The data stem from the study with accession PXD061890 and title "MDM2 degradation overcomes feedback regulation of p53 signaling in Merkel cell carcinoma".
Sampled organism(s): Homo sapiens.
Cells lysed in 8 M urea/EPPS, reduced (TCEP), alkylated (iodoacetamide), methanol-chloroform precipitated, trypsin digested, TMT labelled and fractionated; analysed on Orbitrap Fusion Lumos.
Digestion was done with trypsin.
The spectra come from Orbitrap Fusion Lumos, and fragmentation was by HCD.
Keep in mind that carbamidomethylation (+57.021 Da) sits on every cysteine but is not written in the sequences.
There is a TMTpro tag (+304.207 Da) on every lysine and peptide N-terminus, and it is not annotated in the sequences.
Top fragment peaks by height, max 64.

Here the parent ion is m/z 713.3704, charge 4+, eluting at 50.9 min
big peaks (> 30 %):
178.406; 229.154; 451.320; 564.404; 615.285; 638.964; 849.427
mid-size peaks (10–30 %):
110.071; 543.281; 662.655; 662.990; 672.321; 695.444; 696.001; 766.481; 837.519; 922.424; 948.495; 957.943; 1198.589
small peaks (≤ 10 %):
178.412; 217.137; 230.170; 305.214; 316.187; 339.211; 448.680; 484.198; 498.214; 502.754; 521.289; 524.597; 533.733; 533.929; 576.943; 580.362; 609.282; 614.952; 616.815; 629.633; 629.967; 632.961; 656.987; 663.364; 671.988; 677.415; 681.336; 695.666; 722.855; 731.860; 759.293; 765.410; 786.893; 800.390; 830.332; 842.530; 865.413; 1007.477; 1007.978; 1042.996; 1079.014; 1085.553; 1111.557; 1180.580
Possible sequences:
1. ATGEADVHFETHEDAVAAMLK	0.99
Mods: only the fixed ones
Monoisotopic mass: 2849.4515 Da
Mass error: +0.4 ppm
Intensity explained: 66%
Backbone bonds with an ion: 16 of 20
Species: Homo sapiens
Measured neutral mass: 2849.452 Da
Ion assignments: 110.071 -> imm(H), 305.214 -> whole tag, 451.320 -> y1, 533.929 -> b12(3+), 543.281 -> b8(2+), 564.404 -> y2, 576.943 -> b13(3+), 615.285 -> b14(3+), 616.815 -> b9(2+), 638.964 -> b15(3+), 663.364 -> b4, 671.988 -> b16(3+), 672.321 -> b16(3+) isotope, 681.336 -> b10(2+), 695.444 -> y3, 695.666 -> b17(3+), 696.001 -> b17(3+) isotope, 722.855 -> b11-H2O(2+), 731.860 -> b11(2+), 766.481 -> y4, 800.390 -> b12(2+), 837.519 -> y5, 849.427 -> b6, 922.424 -> b14(2+), 948.495 -> b7, 957.943 -> b15(2+), 1007.477 -> b16(2+), 1007.978 -> b16(2+) isotope, 1042.996 -> b17(2+), 1085.553 -> b8